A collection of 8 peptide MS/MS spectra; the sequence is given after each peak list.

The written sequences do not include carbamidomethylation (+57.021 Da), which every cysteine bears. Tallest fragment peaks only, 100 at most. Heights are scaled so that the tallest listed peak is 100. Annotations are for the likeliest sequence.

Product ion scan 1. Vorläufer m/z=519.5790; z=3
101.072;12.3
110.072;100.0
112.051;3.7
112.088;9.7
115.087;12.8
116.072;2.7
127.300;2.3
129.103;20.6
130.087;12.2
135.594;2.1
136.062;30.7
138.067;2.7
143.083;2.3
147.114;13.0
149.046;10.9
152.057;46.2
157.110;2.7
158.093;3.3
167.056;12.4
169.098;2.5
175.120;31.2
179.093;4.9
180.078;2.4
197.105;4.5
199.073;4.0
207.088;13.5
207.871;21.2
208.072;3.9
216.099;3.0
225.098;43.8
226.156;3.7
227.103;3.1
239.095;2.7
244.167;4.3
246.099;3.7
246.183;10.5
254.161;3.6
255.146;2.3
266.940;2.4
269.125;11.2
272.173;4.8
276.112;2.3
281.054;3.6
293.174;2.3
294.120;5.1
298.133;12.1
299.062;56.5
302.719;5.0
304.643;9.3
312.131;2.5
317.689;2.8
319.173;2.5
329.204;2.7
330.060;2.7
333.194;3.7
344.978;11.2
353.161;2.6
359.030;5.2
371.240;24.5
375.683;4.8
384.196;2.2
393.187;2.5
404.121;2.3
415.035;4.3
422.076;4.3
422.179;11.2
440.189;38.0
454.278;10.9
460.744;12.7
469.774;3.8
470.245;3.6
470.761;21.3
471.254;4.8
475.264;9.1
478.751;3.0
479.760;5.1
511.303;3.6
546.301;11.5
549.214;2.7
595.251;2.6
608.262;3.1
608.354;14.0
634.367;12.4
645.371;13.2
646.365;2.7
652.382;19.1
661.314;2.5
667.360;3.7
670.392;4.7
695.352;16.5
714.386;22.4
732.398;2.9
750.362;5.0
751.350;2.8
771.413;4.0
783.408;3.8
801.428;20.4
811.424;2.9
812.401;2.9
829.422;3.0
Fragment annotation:
- y1, 175.12
- y3, 371.24
- y6, 750.36
- y6++, 375.68
- b2, 225.10
- b3, 312.13
- b4, 440.19
- b5++, 269.13
- b6++, 304.64
- y1-H2O, 157.11
- y1-NH3, 158.09
- y4-H3PO4, 454.28
- y6-H3PO4, 652.38
- b2-H2O, 207.09
- b3-H2O, 294.12
- b4-H2O, 422.18
- b7-H2O, 661.31
- a2, 197.11
- imm(Q), 101.07
- imm(H), 110.07
- imm(R-NH3), 112.09
Possible identities:
* SHSQPAAQPTT[+79.9663]PVR (prob. 0.95)
Calculated monoisotopic mass: 1555.7144 Da | Explained intensity: 38% | Measured neutral mass: 1555.715 Da

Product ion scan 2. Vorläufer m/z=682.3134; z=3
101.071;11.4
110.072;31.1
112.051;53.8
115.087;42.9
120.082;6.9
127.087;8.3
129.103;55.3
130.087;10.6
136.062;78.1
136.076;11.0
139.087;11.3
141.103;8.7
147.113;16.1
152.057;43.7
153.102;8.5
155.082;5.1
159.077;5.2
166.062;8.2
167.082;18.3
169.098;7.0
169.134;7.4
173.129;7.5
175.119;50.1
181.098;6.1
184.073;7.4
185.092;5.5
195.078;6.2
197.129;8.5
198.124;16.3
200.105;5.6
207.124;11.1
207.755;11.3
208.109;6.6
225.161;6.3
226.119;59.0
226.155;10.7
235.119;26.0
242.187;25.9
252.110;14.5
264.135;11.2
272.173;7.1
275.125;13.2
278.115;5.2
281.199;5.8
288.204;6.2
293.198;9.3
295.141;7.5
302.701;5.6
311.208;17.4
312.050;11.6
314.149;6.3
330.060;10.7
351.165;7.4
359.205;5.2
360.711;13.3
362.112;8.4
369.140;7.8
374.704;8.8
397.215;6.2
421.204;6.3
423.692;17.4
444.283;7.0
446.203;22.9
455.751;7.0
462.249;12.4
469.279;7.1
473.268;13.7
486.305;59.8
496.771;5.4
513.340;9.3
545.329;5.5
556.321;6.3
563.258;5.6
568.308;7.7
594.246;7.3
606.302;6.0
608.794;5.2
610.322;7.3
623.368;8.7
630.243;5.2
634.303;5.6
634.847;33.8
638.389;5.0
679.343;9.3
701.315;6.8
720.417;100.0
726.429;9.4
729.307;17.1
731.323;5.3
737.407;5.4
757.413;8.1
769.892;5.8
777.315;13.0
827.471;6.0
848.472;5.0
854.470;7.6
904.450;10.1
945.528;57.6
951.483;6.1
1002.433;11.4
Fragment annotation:
- y1, 175.12
- y2, 288.20
- y4, 486.31
- y5, 623.37
- y6, 720.42
- y6++, 360.71
- y7, 848.47
- y8, 945.53
- y8++, 473.27
- b2, 242.19
- y4-NH3, 469.28
- y14-H3PO4++, 769.89
- b2-NH3, 225.16
- b3-H3PO4, 311.21
- b6-H3PO4, 610.32
- b7-H3PO4, 777.32
- b9-H3PO4, 1002.43
- imm(Q), 101.07
- imm(H), 110.07
Possible identities:
* KIS[+79.9663]PSDS[+79.9663]PQPQPHPTLR (prob. 0.95)
Calculated monoisotopic mass: 2043.9180 Da | Explained intensity: 31% | Measured neutral mass: 2043.918 Da

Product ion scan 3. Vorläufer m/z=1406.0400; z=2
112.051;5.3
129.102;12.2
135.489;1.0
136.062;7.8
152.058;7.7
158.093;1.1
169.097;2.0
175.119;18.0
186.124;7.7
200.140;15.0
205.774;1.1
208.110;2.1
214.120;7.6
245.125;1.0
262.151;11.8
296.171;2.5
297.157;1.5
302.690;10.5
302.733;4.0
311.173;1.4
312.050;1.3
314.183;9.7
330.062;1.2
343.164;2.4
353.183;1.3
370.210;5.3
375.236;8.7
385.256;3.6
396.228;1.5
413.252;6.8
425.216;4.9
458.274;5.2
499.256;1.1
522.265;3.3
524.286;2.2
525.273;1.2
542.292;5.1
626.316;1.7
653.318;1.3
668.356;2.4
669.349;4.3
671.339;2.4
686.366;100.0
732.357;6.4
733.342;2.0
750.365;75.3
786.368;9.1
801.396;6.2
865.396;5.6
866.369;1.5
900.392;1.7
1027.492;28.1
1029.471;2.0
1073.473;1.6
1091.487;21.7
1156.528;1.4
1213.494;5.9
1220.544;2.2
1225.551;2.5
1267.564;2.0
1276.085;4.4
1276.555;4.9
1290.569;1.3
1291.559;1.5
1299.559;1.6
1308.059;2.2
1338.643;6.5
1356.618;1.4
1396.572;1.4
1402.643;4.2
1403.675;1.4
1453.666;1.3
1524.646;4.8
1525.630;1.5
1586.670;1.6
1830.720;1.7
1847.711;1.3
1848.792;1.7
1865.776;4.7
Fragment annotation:
- y1, 175.12
- y2, 262.15
- y3, 375.24
- y4, 522.27
- y5, 653.32
- y6, 750.37
- y7, 865.40
- y9, 1091.49
- y10, 1220.54
- b2, 200.14
- b3, 314.18
- b4, 413.25
- b5, 542.29
- b6, 671.34
- b7, 786.37
- y1-NH3, 158.09
- y2-NH3, 245.13
- y4-CH4SO, 458.27
- y6-CH4SO, 686.37
- y6-H2O, 732.36
- y6-NH3, 733.34
- y7-CH4SO, 801.40
- y9-CH4SO, 1027.49
- y9-H2O, 1073.47
- y10-CH4SO, 1156.53
- y12-H3PO4, 1402.64
- b3-H2O, 296.17
- b3-NH3, 297.16
- b4-NH3, 396.23
- b5-H2O, 524.29
- b5-NH3, 525.27
- b11-H3PO4, 1213.49
- a4, 385.26
- int(NV-CO), 186.12
- int(NV), 214.12
- int(NVE), 343.16
Possible identities:
* AKNVEEDNES[+79.9663]DLS[+79.9663]EPEDPMM[+15.9949]LSR (prob. 0.85)
* AKNVEEDNES[+79.9663]DLS[+79.9663]EPEDPM[+15.9949]MLSR (prob. 0.15)
Positional isomers that this scan does not fully resolve.
Calculated monoisotopic mass: 2810.0701 Da | Explained intensity: 74% | Measured neutral mass: 2810.065 Da

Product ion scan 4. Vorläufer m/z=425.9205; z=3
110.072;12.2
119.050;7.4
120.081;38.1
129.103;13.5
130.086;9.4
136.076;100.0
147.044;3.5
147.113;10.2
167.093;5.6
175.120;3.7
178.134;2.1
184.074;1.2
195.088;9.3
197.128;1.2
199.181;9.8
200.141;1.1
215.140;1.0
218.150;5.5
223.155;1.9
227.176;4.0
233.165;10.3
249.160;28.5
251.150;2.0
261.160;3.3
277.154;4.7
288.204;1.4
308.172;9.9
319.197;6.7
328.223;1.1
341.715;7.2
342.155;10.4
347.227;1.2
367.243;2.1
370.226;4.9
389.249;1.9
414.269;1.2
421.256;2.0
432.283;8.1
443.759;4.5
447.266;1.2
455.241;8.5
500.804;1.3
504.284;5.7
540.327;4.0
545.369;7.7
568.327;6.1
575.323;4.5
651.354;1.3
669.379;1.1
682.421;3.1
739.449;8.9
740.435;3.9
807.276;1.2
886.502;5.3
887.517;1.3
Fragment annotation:
- y1, 147.11
- y2, 218.15
- y3, 319.20
- y4, 432.28
- y5, 545.37
- y6, 682.42
- y6++, 341.72
- y7, 739.45
- y7++, 370.23
- y8, 886.50
- y8++, 443.76
- b2, 277.15
- y1-H2O, 129.10
- y1-NH3, 130.09
- y2-H2O, 200.14
- y4-H2O, 414.27
- a2, 249.16
- int(GH-CO), 167.09
- int(GH), 195.09
- int(LT-H2O), 197.13
- int(LL-CO), 199.18
- int(LT), 215.14
- int(HI-CO), 223.16
- int(LL), 227.18
- int(LF-CO), 233.17
- int(HI), 251.15
- int(LF), 261.16
- int(GHI), 308.17
- int(ILT), 328.22
- int(FGH), 342.16
- int(GHIL), 421.26
- int(LFGH), 455.24
- imm(H), 110.07
- imm(F), 120.08
- imm(Y), 136.08
Possible identities:
* YLLFGHILTAK (prob. 0.99)
Calculated monoisotopic mass: 1274.7387 Da | Explained intensity: 87% | Measured neutral mass: 1274.740 Da

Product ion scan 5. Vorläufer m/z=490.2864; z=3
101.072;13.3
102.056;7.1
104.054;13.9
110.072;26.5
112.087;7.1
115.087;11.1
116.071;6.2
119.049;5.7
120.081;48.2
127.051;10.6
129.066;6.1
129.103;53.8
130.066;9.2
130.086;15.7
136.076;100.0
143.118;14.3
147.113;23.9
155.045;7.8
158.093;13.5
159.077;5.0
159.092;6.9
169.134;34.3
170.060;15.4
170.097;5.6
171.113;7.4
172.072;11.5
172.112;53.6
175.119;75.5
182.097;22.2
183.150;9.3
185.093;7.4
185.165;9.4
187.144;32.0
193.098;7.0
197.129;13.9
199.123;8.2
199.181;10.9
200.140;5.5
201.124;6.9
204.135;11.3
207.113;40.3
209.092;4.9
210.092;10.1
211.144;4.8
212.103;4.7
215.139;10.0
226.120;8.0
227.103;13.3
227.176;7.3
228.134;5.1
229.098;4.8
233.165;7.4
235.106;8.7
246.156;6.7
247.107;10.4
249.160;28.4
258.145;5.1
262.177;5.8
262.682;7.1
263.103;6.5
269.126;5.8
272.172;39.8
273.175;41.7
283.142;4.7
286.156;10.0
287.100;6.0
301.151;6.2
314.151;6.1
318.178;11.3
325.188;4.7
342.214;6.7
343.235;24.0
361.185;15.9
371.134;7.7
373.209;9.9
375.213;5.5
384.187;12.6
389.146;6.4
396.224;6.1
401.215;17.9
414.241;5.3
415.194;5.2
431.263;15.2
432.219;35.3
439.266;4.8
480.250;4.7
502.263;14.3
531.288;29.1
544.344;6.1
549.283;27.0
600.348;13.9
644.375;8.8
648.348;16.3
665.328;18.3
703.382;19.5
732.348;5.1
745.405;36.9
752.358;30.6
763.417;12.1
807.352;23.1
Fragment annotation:
- y1, 175.12
- y3, 361.19
- y4, 432.22
- y5, 531.29
- y6, 644.38
- y7++, 373.21
- b3, 342.21
- b4, 439.27
- y1-NH3, 158.09
- y4-NH3, 415.19
- b2-NH3, 211.14
- b3-NH3, 325.19
- imm(E), 102.06
- imm(R-NH3), 112.09
Possible identities:
* KVNPIATTLVAGER (prob. 0.90)
Calculated monoisotopic mass: 1467.8409 Da | Explained intensity: 15% | Measured neutral mass: 1467.837 Da

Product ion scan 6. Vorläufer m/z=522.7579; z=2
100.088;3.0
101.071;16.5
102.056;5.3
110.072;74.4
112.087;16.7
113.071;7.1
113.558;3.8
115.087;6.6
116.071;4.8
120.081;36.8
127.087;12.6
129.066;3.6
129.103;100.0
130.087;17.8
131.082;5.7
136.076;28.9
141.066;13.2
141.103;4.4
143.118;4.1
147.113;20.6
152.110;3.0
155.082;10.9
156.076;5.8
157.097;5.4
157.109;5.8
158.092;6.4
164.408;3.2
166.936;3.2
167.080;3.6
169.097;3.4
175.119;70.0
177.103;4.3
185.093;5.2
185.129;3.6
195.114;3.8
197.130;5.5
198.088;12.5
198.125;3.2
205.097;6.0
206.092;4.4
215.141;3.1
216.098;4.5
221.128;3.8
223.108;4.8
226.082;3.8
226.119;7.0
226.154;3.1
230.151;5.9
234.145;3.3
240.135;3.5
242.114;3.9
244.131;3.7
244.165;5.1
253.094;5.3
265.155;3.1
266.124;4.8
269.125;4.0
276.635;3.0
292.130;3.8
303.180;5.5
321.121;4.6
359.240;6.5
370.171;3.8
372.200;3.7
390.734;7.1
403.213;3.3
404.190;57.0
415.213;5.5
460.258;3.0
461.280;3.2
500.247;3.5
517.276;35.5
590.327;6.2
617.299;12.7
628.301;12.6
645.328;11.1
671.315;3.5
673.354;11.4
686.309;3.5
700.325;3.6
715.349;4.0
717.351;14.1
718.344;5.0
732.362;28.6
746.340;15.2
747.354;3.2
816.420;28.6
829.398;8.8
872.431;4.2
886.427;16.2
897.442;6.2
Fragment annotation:
- y1, 175.12
- y4, 404.19
- y5, 517.28
- y6, 645.33
- y7, 732.36
- y8++, 415.21
- y9, 886.43
- b3, 216.10
- y1-H2O, 157.11
- y1-NH3, 158.09
- y5-NH3, 500.25
- y6-NH3, 628.30
- y7-NH3, 715.35
- b2-H2O, 141.07
- b3-H2O, 198.09
- a2, 131.08
- int(GPS), 242.11
- int(GPSQ), 370.17
- imm(Q), 101.07
- imm(R-NH3), 112.09
Possible identities:
* GTGPSQIGGDR (prob. 0.99)
Calculated monoisotopic mass: 1043.4996 Da | Explained intensity: 34% | Measured neutral mass: 1043.501 Da

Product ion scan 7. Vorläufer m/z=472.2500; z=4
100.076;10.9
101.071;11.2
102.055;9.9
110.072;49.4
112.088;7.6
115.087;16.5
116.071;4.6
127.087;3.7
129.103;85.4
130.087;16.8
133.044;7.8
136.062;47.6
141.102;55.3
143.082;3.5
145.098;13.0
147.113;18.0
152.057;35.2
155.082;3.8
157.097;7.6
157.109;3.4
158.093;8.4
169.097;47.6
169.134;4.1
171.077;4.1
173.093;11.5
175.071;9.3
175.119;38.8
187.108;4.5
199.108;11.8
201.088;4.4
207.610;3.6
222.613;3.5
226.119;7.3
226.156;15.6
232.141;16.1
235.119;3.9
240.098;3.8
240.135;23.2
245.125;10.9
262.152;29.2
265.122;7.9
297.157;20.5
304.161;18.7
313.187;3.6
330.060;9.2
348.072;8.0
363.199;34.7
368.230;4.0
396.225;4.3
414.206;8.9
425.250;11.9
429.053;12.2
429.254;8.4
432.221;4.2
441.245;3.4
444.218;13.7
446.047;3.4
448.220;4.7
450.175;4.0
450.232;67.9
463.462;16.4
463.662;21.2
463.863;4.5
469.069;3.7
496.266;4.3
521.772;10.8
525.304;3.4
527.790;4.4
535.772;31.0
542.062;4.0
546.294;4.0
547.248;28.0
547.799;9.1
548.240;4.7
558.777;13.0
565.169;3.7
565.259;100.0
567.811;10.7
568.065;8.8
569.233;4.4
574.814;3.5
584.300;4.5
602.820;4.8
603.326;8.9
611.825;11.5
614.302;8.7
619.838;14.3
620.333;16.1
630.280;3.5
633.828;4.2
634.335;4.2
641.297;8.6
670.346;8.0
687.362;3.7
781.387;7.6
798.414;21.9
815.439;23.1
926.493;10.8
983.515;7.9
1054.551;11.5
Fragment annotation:
- y1, 175.12
- y2, 262.15
- y3, 363.20
- y4, 450.23
- y5, 565.26
- y9++, 432.22
- b2, 226.16
- b3, 313.19
- b3++, 157.10
- b4, 441.25
- b6, 670.35
- b7, 798.41
- b8, 926.49
- b10++, 547.80
- b12++, 611.83
- y1-H2O, 157.11
- y1-NH3, 158.09
- y2-NH3, 245.13
- y5-H2O, 547.25
- y5-NH3, 548.24
- b7-NH3, 781.39
- b11-NH3++, 574.81
- b12-H2O++, 602.82
- b12-NH3++, 603.33
- int(PAA), 240.14
- int(PAAG), 297.16
- int(KPAA), 368.23
- int(PAAGV), 396.23
- int(QKPA), 425.25
- imm(Q), 101.07
- imm(R-NH3), 112.09
Possible identities:
* KPSQTQQKPAAGVDSTSR (prob. 0.99)
Calculated monoisotopic mass: 1884.9654 Da | Explained intensity: 38% | Measured neutral mass: 1884.971 Da

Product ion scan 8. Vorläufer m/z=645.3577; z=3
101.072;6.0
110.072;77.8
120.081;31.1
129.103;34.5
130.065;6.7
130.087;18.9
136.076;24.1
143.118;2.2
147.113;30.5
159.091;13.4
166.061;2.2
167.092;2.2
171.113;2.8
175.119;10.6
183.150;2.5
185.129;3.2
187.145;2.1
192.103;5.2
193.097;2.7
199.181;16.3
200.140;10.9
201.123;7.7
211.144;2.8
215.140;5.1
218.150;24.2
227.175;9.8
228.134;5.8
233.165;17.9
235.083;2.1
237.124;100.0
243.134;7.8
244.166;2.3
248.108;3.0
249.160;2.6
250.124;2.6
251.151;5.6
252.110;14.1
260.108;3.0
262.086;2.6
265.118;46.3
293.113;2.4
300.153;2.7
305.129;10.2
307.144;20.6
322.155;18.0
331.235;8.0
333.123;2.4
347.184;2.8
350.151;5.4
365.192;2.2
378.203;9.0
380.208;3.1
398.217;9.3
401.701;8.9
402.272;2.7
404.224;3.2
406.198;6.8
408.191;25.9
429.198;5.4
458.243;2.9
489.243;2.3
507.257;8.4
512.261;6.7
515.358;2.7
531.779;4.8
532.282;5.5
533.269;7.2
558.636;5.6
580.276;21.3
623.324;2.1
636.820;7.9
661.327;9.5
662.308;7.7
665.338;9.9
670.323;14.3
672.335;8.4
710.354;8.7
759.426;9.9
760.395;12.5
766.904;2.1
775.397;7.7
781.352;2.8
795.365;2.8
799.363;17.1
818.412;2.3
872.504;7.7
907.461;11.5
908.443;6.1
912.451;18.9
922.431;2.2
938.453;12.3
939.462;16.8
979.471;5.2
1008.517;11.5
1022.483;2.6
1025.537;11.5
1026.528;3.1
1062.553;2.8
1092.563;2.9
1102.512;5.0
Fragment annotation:
- y1, 147.11
- y2, 218.15
- y3, 331.24
- y4, 402.27
- y5, 515.36
- y7, 759.43
- y8, 872.50
- y16+++, 558.64
- b3, 398.22
- b4, 512.26
- b10, 1062.55
- b10++, 531.78
- b13++, 710.35
- b14++, 766.90
- y1-H2O, 129.10
- y1-NH3, 130.09
- y2-H2O, 200.14
- y2-NH3, 201.12
- b3-H2O, 380.21
- b6-NH3, 665.34
- a2, 233.17
- int(IHN), 365.19
- int(EDIA), 429.20
- imm(H), 110.07
- imm(F), 120.08
- b10++ iso1, 532.28
Possible identities:
* FIHNLGSVGHIEDIAIAK (prob. 0.99)
Calculated monoisotopic mass: 1933.0421 Da | Explained intensity: 34% | Measured neutral mass: 1933.051 Da

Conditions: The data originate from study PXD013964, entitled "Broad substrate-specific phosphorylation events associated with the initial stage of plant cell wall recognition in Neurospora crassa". The specimen is from Neurospora crassa. The proteins underwent trypsin digestion. The mass spectrometer was Q Exactive.